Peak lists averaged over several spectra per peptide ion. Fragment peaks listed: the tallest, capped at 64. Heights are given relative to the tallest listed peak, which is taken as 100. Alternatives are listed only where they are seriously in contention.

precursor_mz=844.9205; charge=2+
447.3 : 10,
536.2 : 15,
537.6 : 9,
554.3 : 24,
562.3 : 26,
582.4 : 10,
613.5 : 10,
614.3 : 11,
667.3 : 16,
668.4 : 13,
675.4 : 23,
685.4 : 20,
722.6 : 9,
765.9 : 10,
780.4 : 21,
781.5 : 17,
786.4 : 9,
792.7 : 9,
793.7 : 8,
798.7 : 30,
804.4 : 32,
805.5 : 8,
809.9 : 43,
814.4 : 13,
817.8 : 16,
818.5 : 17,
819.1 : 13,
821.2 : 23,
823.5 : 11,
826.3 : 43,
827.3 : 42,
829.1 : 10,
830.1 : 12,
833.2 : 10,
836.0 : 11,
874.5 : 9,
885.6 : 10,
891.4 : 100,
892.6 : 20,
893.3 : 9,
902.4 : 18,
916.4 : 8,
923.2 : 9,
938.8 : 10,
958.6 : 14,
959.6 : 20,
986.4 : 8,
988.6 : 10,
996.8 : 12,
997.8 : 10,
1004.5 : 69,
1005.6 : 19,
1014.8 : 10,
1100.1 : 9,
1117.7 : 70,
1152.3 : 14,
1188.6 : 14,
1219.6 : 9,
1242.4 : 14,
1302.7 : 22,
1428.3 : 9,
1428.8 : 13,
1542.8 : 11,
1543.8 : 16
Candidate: SAEVNAILSELDDANK (high)
Modified residues: none
Elemental formula: C70H117N19O29
Calculated monoisotopic mass: 1687.8265 Da
Intensity explained: 48%
Cleavages seen: 12 of 15
From protein: Protein CASP (coy1, O59795)
Position in protein: 233-248
Protein's organism: Schizosaccharomyces pombe
Order not fixed by the main ion series: S1-A2, E3-V4, D13-A14
Fragment matches: y4 at 447.3, y5 at 562.3, y6 at 675.4, y7 at 804.4, y8 at 891.4, y9 at 1004.5, y10 at 1117.7, y11 at 1188.6, y12 at 1302.7, y14++ at 765.9, b7 at 685.4, b9 at 885.6, b14 at 1428.8, b15 at 1542.8, y7-H2O at 786.4, b6-H2O at 554.3, b7-H2O at 667.3, b8-H2O at 780.4, prec-H2O++ at 836.0, y7 13C at 805.5, y8 13C at 892.6, y9 13C at 1005.6

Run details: The biological material was derived from Schizosaccharomyces pombe. The spectra were recorded with CID fragmentation. Fragments were measured at unit resolution, so match them within 0.5 m/z.